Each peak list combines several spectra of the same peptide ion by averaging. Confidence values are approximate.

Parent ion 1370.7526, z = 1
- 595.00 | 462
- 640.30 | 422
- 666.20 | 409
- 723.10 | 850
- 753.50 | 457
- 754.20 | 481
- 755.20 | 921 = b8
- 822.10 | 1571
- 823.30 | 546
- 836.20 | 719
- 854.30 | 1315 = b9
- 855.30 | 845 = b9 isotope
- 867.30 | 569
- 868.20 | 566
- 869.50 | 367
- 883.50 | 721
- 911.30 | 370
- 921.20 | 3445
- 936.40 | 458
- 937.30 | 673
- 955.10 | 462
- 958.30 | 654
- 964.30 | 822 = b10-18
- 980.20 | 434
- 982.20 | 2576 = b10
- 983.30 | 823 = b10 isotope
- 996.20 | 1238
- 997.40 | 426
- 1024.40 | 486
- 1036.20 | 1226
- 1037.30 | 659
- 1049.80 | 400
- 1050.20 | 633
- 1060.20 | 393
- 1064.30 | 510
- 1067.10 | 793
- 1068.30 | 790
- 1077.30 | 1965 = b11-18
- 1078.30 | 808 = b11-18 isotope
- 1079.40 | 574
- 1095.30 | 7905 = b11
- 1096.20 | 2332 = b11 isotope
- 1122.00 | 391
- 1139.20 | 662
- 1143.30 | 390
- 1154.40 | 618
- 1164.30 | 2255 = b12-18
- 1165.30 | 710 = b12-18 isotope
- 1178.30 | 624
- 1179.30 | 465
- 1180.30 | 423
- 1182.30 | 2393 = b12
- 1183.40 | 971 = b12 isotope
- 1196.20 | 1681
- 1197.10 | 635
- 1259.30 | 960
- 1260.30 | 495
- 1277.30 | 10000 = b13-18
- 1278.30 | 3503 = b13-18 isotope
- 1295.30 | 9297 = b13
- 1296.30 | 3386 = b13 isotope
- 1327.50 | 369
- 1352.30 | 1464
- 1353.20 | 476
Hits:
1. LDLAAGVDVQISLG, probability 0.99
Mods: none
Molecular formula: C60H103N15O21
Theoretical neutral mass: 1369.7453 Da
Bonds covered: 6 of 13
From protein: Small ribosomal subunit protein uS10 (rpsJ, P0A7R5)
Protein positions: 90-103
Protein's organism: Escherichia coli

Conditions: Sample organism: Escherichia coli. Note that fragmentation was by CID. MS2 resolution: low (0.5 m/z tolerance).